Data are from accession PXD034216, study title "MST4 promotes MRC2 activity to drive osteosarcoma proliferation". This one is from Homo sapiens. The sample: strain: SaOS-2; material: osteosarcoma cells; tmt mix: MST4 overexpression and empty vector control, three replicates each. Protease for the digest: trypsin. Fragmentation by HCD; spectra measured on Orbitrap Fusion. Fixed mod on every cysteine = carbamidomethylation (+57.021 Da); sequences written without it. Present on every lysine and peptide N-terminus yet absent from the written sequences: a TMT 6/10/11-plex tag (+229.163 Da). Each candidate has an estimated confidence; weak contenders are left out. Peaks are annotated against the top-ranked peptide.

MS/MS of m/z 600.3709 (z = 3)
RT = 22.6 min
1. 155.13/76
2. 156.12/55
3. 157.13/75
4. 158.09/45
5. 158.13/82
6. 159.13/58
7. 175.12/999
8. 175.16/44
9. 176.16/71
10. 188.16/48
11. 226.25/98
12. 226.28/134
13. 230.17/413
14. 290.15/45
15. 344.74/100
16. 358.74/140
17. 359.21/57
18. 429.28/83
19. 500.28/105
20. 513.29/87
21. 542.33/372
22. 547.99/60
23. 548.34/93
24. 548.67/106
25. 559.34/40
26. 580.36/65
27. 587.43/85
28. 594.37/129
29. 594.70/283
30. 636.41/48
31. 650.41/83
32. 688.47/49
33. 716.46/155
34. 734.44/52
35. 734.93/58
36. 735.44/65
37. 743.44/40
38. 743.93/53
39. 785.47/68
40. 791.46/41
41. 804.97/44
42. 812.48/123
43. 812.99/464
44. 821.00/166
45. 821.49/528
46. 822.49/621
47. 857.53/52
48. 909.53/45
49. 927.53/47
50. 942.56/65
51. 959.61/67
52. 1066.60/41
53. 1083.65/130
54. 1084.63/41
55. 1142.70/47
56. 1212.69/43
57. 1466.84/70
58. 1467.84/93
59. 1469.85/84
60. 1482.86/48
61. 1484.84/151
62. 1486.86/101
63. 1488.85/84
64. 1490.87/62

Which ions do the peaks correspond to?
y(1)-NH3 158.09
y(1) 175.12
tag ion 230.17
y(2) 290.15
b(2)++ 358.74
y(5)++ 429.28
y(4) 500.28
y(7)++ 542.33
b(1) 587.43
prec-H2O+++ 594.37
prec-NH3+++ 594.70
b(5)++ 650.41
a(2) 688.47
b(2) 716.46
b(8)++ 812.99
y(5) 857.53
b(4) 942.56
y(7)-NH3 1066.60
y(7) 1083.65
y(8) 1212.69

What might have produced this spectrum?
- KEPEKPIDR: very high

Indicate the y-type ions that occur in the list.
y1, y2, y4, y5, y7 and y8.